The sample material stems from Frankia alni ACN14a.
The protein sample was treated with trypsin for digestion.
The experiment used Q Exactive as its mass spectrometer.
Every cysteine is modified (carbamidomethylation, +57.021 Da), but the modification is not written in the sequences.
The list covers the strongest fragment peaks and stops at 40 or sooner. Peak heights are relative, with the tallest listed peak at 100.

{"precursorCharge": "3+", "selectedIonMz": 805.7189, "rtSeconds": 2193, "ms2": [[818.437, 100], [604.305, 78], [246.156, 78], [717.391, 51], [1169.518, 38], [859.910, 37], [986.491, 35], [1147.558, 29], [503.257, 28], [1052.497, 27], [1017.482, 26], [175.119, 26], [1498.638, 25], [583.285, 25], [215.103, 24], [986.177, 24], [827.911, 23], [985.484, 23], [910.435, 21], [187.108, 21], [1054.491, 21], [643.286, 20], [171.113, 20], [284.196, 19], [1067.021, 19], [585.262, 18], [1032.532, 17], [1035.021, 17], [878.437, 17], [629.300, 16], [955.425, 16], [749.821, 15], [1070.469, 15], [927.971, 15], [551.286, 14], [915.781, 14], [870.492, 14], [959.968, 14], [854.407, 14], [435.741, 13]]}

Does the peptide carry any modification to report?
None.

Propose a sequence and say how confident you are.
- VDGSNRPQAEDVDDVTLTAADAR (near certain, 99%)

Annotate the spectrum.
175.119 is y1; 187.108 is a2; 215.103 is b2; 246.156 is y2; 503.257 is y5; 585.262 is b11^2; 604.305 is y6; 629.300 is b6; 717.391 is y7; 749.821 is b14^2; 818.437 is y8; 854.407 is b8; 1032.532 is y10; 1054.491 is b10; 1147.558 is y11; 1169.518 is b11; 1498.638 is b14

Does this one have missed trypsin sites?
None were missed.

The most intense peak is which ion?
The peak at m/z 818.437 belongs to y8, i.e. the last 8 residues (TLTAADAR), charge 1+.

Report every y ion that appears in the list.
y1, y2, y5, y6, y7, y8, y10 and y11.

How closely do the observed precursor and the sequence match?
The calculated m/z is 805.7176, so the error is +1.6 ppm.